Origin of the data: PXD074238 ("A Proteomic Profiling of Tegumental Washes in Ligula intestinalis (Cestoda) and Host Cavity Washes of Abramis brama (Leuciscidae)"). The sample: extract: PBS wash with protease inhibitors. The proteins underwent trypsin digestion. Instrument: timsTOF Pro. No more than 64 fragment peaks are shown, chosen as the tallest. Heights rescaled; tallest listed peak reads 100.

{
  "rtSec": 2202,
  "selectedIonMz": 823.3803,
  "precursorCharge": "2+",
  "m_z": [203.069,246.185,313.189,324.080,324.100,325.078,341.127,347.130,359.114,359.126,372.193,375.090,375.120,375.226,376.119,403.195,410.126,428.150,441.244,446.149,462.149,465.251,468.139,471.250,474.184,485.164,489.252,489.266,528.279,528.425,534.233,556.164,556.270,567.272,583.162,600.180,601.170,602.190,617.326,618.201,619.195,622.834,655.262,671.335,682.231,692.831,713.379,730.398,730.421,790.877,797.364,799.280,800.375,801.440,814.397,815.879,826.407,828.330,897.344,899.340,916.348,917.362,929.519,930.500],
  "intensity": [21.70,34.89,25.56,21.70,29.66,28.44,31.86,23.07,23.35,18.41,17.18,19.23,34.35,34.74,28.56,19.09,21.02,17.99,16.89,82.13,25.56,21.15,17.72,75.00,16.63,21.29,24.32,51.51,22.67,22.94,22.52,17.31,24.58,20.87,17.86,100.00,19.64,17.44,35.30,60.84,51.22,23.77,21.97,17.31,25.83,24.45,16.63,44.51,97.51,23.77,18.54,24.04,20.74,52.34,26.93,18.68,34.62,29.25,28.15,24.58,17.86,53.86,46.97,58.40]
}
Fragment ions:
y2 +VK: 246.185
y3 +E: 375.226
y4 +N: 489.266
y5 +Q: 617.326
y6 +L: 730.398
y7 +A: 801.440
y8 +Q: 929.519
y8++: 465.251
b3 +[Formyl]-QSD: 359.114
b4 +S: 446.149
b6 +GD: 618.201
b9 +VQA: 916.348
y4-H2O: 471.250
y6-NH3: 713.379
y13-H2O++: 692.831
b4-H2O: 428.150
b5-H2O: 485.164
b6-H2O: 600.180
b6-NH3: 601.170
b9-NH3: 899.340
precursor-H2O++: 814.397
internal-QALQ: 441.244
Peptide matches:
- [Formyl]-QSDSGDVQALQNEVK, probability 0.90
Molecular formula: C66H108N20O29
Monoisotopic mass: 1644.7591 Da
Error: -7.9 ppm
Intensity explained: 43%
Bond coverage: 10 of 14
Neutral mass: 1644.746 Da
Order taken from the database: Q1-D3, G5-D6, V14-K15